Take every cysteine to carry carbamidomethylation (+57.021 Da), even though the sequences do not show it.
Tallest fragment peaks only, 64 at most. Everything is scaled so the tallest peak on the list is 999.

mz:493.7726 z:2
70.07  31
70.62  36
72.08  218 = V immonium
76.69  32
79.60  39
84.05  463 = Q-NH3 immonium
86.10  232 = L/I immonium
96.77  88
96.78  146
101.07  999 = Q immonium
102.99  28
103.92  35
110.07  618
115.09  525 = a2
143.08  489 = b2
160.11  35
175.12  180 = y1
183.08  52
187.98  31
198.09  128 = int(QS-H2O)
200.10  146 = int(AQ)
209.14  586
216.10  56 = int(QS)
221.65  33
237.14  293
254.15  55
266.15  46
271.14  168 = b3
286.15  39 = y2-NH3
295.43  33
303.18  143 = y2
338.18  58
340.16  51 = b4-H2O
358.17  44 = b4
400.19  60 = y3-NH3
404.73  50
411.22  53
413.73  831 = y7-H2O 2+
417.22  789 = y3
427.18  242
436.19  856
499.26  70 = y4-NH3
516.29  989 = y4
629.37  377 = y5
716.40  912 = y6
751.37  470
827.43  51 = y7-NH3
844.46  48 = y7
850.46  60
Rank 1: AAQSLVNQR, probability 99%
PTMs: none
Error: +0.2 ppm
Intensity explained: 67%
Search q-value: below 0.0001
Species: Escherichia coli
Measured neutral mass: 985.531 Da

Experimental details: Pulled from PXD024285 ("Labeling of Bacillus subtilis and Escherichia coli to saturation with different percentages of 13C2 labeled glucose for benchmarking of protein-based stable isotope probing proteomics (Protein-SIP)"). Organisms in this study: Escherichia coli and Bacillus subtilis subsp. subtilis 6051-HGW. The sample: strain: K12; material: cells; medium: M9 minimal medium with glucose; treatment: glucose-2-13C labeling; dose: 0% 13C2 glucose (natural abundance). Protein cleavage by trypsin. The mass spectrometer used was Q Exactive Plus, with HCD as the fragmentation method.